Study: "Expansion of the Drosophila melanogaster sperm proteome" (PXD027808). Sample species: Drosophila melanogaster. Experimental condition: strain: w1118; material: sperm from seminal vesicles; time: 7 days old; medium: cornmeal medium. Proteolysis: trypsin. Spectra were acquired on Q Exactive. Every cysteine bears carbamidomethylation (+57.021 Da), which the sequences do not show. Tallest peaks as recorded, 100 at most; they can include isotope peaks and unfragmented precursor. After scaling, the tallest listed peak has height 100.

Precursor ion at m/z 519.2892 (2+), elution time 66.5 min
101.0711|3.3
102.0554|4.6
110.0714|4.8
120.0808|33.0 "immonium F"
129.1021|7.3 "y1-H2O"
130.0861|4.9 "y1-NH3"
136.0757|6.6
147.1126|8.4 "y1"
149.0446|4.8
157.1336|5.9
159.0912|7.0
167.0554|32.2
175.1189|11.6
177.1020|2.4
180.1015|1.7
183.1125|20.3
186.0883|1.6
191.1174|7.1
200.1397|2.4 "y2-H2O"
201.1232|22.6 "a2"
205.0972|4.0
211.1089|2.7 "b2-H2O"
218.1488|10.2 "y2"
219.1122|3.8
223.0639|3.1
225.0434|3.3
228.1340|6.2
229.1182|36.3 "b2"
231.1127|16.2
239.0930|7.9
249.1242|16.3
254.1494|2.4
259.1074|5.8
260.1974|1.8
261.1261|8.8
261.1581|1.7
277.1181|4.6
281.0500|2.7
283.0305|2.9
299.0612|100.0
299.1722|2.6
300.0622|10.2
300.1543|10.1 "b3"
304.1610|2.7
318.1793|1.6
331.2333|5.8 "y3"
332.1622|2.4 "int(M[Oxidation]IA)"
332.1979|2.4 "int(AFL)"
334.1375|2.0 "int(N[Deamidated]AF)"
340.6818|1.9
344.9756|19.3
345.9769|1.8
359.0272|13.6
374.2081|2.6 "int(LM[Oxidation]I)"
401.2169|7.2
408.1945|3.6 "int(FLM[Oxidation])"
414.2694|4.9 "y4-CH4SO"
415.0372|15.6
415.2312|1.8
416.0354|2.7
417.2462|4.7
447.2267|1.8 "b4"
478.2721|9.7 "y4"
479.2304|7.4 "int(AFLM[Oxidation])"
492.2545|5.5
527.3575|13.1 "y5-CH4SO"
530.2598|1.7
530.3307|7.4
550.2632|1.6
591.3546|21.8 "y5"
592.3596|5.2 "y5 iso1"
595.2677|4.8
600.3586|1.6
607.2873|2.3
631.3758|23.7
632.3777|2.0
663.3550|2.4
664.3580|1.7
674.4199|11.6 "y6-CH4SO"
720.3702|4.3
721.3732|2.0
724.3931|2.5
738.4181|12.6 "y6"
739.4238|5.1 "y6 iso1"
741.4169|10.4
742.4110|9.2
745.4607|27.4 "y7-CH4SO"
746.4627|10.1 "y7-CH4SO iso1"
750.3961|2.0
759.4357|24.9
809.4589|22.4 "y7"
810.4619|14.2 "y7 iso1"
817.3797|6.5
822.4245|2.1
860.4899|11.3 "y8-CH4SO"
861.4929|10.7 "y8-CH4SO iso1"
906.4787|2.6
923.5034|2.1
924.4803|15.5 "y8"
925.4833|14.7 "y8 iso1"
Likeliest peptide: LN[Deamidated]AFLM[Oxidation]IAK, 0.98
Modifications: deamidation on N2 and oxidation on M6; Molecular formula: C48H80N10O13S; Mass error: +1.1 ppm; Intensity explained: 42%; Bonds covered: 8 of 8; Source protein: Cytosol aminopeptidase (S-Lap7, Q500X4); Location: 250-258; Residues the ladder does not order: none